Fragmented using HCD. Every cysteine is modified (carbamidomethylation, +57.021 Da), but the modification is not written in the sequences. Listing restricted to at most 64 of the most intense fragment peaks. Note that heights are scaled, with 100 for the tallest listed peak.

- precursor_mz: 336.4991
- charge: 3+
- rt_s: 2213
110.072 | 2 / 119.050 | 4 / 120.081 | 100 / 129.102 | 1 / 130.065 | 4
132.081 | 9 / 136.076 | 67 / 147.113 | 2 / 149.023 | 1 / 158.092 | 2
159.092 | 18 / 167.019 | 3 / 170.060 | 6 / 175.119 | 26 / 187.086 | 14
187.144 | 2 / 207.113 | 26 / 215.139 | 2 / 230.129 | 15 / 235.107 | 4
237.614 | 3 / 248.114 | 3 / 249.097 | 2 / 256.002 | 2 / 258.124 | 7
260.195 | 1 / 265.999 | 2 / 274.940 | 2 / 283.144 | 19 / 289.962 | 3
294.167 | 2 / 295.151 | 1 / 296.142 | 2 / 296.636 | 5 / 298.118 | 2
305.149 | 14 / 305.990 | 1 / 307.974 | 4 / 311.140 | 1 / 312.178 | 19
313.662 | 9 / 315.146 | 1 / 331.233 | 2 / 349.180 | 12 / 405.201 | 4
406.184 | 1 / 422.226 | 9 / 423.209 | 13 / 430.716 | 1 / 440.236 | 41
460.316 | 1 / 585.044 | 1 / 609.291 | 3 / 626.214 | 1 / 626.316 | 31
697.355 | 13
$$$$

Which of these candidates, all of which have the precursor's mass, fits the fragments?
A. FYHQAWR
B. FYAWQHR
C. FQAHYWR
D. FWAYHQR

Candidate B. The b and y ion matches total 5 for A, 9 for B, 2 for C and 3 for D.

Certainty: 99%
Assignments: 120.081 Imm-F, 136.076 Imm-Y, 440.236 y3, 626.316 y4, 175.119 y1, 207.113 internal YA-CO, 283.144 a2, 312.178 y2, 159.092 Imm-W, 230.129 internal AW-CO, 305.149 y4-NH3^2+, 423.209 y3-NH3, 697.355 y5, 349.180 y5^2+, 313.662 y4^2+, 422.226 y3-H2O, 258.124 internal AW, 235.107 internal YA, 609.291 y4-NH3, 294.167 y2-H2O, 110.072 Imm-H, 158.092 y1-NH3, 430.716 y6^2+, 295.151 y2-NH3, 315.146 internal WQ, 311.140 b2